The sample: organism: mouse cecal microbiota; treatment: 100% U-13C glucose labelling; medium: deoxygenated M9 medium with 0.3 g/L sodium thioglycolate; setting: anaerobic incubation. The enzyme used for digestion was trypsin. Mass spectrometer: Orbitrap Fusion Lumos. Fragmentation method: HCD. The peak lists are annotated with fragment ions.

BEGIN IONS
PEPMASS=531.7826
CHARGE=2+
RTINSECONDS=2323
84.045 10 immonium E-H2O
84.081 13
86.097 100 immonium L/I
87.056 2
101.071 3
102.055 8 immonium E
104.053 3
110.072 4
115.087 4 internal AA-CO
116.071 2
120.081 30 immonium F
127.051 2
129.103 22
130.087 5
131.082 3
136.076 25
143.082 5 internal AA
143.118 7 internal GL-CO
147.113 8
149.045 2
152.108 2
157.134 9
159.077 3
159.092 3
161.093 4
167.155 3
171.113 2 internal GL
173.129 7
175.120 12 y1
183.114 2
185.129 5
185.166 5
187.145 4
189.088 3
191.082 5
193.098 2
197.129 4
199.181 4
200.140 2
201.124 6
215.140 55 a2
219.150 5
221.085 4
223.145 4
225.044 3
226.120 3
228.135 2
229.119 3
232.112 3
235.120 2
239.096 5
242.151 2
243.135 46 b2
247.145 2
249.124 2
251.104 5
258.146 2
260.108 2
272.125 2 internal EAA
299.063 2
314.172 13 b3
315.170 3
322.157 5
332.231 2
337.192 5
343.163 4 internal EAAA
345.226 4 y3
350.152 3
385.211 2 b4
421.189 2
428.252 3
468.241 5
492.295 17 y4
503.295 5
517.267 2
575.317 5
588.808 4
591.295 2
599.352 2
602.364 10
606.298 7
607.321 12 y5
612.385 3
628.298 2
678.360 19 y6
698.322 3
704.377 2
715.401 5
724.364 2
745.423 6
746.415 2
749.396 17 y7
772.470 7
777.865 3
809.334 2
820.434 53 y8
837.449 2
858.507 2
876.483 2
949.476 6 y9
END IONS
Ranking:
1) LEAAADFGLR - 99%
Mods: none
Formula: C47H75N13O15
Calculated monoisotopic mass: 1061.5506 Da
Explained intensity: 57%
Observed mass: 1061.551 Da
Residues the ladder does not order: G8-L9